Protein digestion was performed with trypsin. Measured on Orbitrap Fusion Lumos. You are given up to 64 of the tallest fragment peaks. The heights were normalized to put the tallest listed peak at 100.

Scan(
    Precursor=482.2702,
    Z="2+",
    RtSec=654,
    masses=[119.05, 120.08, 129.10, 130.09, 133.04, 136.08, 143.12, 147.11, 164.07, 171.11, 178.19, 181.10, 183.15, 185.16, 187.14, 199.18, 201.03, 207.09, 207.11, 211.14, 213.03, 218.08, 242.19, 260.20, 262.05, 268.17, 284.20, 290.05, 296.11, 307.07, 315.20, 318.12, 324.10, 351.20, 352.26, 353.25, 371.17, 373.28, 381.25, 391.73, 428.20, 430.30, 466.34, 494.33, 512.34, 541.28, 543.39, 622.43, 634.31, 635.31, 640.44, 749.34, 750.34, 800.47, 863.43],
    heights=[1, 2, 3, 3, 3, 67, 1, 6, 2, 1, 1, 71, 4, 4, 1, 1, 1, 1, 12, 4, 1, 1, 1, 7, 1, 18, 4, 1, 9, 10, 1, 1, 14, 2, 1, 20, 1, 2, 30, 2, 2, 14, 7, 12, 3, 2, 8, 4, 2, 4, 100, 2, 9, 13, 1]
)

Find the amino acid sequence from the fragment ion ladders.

Given a precursor m/z of 482.2702 and a charge of 2+, the neutral mass equals 962.526 Da.

From the C-terminus, the y series, with water plus one proton (19.018) as its origin:
y1 147.11: +128.09 = K
y2 260.20: +113.09 = L/I
y3 373.28: +113.08 = L/I
y4 430.30: +57.02 = G
y5 543.39: +113.09 = L/I
y6 640.44: +97.05 = P
y7 800.47: +160.03 = C(+57.02)
Delta mass, final y ion to intact peptide (MH+): 163.06 = Y

The matched peptide reads YC[+57.0215]PLGLLK and has a calculated mass of 962.526 Da. Telling L from I takes more than these masses.

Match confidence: 99%
Fragment annotation: y1-H2O 129.10 | y1-NH3 130.09 | immonium C(cam) 133.04 | immonium Y 136.08 | int LG-CO 143.12 | y1 147.11 | int LG 171.11 | int PL-CO 183.15 | int PL 211.14 | y2-H2O 242.19 | y2 260.20 | int PLG 268.17 | int LGL 284.20 | a2 296.11 | b2 324.10 | int C[+57.0215]PL 371.17 | y3 373.28 | int PLGL 381.25 | int C[+57.0215]PLG 428.20 | y4 430.30 | int PLGLL 494.33 | y5 543.39 | y6 640.44 | y7 800.47